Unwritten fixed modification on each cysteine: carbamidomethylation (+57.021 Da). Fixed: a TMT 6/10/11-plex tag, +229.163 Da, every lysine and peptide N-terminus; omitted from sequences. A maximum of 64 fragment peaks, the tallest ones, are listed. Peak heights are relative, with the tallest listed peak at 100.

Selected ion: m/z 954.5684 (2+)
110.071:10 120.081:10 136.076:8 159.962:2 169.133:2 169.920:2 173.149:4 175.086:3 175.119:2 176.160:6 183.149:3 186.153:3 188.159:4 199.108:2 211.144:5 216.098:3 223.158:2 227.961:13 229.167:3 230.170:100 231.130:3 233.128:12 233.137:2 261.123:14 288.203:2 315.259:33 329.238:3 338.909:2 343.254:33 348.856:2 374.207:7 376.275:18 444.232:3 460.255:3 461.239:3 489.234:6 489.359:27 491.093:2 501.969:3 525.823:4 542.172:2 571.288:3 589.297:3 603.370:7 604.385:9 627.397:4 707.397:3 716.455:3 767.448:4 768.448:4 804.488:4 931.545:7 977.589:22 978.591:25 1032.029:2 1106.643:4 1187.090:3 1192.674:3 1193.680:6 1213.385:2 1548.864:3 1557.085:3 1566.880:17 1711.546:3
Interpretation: IPYLSQPLYDLK
Confidence: confident
Alternatives: none close
PTMs: only the fixed ones; Chemical formula: C86[13C]8H148N16[15N]2O23; Theoretical neutral mass: 1907.1174 Da; Mass error: +2.5 ppm; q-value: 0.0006; Protein: Poly(U)-binding-splicing factor hfp (hfp, Q8T6B9); Order not shown by the fragments: P2-Y3, S5-Q6, P7-L8
Fragment annotation:
m/z 230.17: cleaved tag
m/z 343.25: b1
m/z 315.26: a1
m/z 489.36: y2
m/z 978.59: y6 iso1
m/z 977.59: y6
m/z 376.28: y1
m/z 604.39: y3
m/z 136.08: imm Y
m/z 603.37: b3
m/z 374.21: internal-PYL
m/z 931.55: b6
m/z 489.23: internal-PLYD
m/z 767.45: y4
m/z 716.46: b4
m/z 589.30: internal-PYLSQ
m/z 1192.67: y8
m/z 461.24: internal-PYLS

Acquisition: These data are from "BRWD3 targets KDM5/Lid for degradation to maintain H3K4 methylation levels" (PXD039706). The sample was prepared from Drosophila melanogaster. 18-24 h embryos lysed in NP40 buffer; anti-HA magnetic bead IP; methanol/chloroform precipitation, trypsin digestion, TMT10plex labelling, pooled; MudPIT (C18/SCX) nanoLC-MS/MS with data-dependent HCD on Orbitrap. Sample conditions: material: embryos; time: 18-24 h after egg laying; extract: anti-HA immunoprecipitation; mixed conditions: BRWD3-HA IP and Oregon-R control IP, 3 replicates each. Digestion was done with trypsin. Acquisition: HCD on Orbitrap Fusion.